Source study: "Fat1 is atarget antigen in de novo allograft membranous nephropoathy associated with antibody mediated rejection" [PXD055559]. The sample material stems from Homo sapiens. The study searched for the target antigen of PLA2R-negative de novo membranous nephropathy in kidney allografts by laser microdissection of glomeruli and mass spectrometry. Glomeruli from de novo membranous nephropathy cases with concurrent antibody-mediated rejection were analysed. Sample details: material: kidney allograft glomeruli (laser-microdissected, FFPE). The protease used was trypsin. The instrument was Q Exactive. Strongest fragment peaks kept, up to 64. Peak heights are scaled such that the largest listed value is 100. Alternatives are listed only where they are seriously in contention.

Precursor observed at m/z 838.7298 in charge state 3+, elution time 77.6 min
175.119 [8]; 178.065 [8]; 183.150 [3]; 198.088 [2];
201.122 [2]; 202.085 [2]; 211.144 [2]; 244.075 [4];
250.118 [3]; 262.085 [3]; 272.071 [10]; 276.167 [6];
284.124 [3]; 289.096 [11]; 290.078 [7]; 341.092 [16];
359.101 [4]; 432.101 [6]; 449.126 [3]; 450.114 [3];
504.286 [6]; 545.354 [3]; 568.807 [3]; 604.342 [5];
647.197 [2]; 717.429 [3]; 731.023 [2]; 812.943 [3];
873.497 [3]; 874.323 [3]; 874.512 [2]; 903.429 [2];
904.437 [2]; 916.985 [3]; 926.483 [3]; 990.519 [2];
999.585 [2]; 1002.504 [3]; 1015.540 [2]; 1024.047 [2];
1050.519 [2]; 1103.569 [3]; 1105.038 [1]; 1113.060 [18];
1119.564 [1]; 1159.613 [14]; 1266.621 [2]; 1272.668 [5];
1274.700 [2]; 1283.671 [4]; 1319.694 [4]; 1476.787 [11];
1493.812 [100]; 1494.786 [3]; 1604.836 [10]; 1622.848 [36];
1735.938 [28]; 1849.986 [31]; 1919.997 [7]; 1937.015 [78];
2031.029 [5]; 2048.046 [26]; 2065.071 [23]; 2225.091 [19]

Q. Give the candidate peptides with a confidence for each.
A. EC[+57.0215]C[+57.0215]QSNLEPLFEGYIETLRR, very strong, 99%

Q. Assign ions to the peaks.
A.
- 1493.812: y12
- 1937.015: y16
- 1622.848: y13
- 1849.986: y15
- 1735.938: y14
- 2048.046: y17-NH3
- 2065.071: y17
- 2225.091: y18
- 1113.060: y18²⁺
- 289.096: internal-C[+57.0215]Q
- 1476.787: y12-NH3
- 1604.836: y13-H2O
- 272.071: b2-H2O
- 175.119: y1
- 290.078: b2
- 1919.997: y16-NH3
- 504.286: y8²⁺
- 432.101: b3-H2O
- 1283.671: y10
- 874.323: b7-H2O
- 262.085: a2
- 568.807: y9²⁺
- 449.126: internal-C[+57.0215]C[+57.0215]Q
- 183.150: internal-PL-CO
- 916.985: y15-NH3²⁺
- 450.114: b3
- 545.354: y4
- 1024.047: y17-H2O²⁺
- 211.144: internal-PL
- 647.197: b5-H2O
- 1119.564: y9-NH3